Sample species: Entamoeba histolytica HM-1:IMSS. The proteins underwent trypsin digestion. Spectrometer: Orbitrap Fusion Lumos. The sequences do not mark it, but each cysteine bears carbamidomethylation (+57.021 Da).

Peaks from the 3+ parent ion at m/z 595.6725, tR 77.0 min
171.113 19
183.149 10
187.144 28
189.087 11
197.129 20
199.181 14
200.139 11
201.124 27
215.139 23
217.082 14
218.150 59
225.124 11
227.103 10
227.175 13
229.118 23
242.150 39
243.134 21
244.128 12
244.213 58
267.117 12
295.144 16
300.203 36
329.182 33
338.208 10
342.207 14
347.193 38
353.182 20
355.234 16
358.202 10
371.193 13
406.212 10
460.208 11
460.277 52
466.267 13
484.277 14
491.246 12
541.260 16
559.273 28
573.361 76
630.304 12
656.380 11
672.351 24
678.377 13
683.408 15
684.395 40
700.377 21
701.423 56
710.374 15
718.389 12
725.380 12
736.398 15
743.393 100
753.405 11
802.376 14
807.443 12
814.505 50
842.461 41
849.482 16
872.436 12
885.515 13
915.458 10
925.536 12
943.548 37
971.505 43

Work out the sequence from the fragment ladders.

The neutral mass is 1783.996 Da for the 3+ precursor at m/z 595.6725.

y ladder, read from the C-terminal end, beginning with water plus a proton (19.018):
y2 218.150: +199.132 = tentatively A + K, order unknown
y3 347.193: +129.043 = E
y4 460.277: +113.084 = L/I
y5 573.361: +113.084 = L/I
y6 701.423: +128.062 = Q
y7 814.505: +113.082 = L/I
y8 943.548: +129.043 = E
Last y ion to whole peptide (MH+): 841.45 = residues left unassigned

Take a proton (1.007) as the start and read the b series from the N-terminus:
b2 217.082: +216.075 = tentatively D + T, or E + S, order unknown
b4 460.208: +243.126 = tentatively D + K, or R + S, order unknown
b5 559.273: +99.065 = V
b6 672.351: +113.078 = L/I
b7 743.393: +71.042 = A
b8 842.461: +99.068 = V
b9 971.505: +129.044 = E

Together the steps give [216.075][243.126]VLAVELQLLE[199.132], with each open stretch written as its mass. L = Leu or Ile.

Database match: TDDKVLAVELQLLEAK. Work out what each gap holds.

TD accounts for the 216.075 gap (calc. 216.075).
DK accounts for the 243.126 gap (calc. 243.122).
AK accounts for the 199.132 gap (calc. 199.132).
The whole peptide comes to 1783.993 Da, against 1783.996 measured.

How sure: confident
Ions assigned:
171.113	internal AV
189.087	a2
199.181	internal LL-CO
200.139	y2-H2O
201.124	y2-NH3
215.139	internal EL-CO
217.082	b2
218.150	y2
225.124	internal EL-H2O
227.175	internal LL
229.118	internal VE
242.150	internal LQ
243.134	internal EL
244.128	internal DK
329.182	y3-H2O
342.207	y6-H2O^2
347.193	y3
353.182	internal ELQ-H2O
355.234	internal LQL
371.193	internal ELQ
460.208	b4
460.277	y4
484.277	internal ELQL
541.260	b5-H2O
559.273	b5
573.361	y5
672.351	b6
683.408	y6-H2O
684.395	y6-NH3
701.423	y6
725.380	b7-H2O
743.393	b7
814.505	y7
842.461	b8
925.536	y8-H2O
943.548	y8
971.505	b9